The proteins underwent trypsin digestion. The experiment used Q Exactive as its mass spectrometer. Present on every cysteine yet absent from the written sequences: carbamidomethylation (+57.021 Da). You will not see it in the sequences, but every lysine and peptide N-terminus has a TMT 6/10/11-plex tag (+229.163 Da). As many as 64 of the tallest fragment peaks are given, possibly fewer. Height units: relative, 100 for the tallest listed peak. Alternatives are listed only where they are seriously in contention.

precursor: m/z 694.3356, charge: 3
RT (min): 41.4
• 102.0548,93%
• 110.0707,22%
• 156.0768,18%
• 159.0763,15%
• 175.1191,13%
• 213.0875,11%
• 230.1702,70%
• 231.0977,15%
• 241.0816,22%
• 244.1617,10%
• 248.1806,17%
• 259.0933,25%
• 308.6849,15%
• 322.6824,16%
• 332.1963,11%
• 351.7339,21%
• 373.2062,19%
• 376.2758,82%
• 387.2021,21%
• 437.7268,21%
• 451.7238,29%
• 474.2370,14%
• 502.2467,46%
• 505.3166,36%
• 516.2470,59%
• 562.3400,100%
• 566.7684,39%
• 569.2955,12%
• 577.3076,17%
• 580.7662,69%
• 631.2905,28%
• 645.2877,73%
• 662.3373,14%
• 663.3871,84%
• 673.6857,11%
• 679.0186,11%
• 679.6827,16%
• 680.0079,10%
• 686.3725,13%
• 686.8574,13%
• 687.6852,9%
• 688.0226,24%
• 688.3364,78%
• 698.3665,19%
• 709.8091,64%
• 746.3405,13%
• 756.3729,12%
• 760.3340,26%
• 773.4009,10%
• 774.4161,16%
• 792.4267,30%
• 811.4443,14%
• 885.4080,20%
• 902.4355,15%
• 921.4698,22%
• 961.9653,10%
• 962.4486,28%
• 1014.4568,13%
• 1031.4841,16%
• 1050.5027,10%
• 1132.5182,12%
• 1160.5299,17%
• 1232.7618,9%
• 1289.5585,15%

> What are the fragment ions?
immonium E at 102.05 | TG internal at 159.08 | ET-H2O internal at 213.09 | cleaved tag at 230.17 | ET internal at 231.10 | EE-H2O internal at 241.08 | EE internal at 259.09 | b(3)^2+ at 322.68 | y(4)^2+ at 332.20 | y(1) at 376.28 | b(4)^2+ at 387.20 | b(5)^2+ at 451.72 | y(2) at 505.32 | b(6)^2+ at 516.25 | y(3) at 562.34 | b(7)^2+ at 580.77 | b(8)^2+ at 645.29 | y(4) at 663.39 | precursor-H2O^3+ at 688.34 | b(9)^2+ at 709.81 | b(4)-NH3 at 756.37 | b(10)^2+ at 760.33 | b(4) at 773.40 | y(5)-H2O at 774.42 | y(5) at 792.43 | b(5)-NH3 at 885.41 | b(5) at 902.44 | y(6) at 921.47 | b(6)-NH3 at 1014.46 | b(6) at 1031.48 | y(7) at 1050.50 | b(7) at 1160.53 | b(8) at 1289.56

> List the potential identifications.
REEEEEEEETGEK
Match confidence: near certain, 99%
Not ruled out: none close

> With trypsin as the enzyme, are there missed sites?
The enzyme failed to cut after R1, giving a count of 1.

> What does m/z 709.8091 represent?
It is b(9)^2+ at m/z 709.8091: the first 9 residues (REEEEEEEE), charge 2+.

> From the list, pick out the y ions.
y1, y2, y3, y4, y5, y6 and y7.

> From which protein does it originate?
Chromogranin-A (A0A8C0LS36), residues 532 to 544; number of other genes with the same peptide: 3.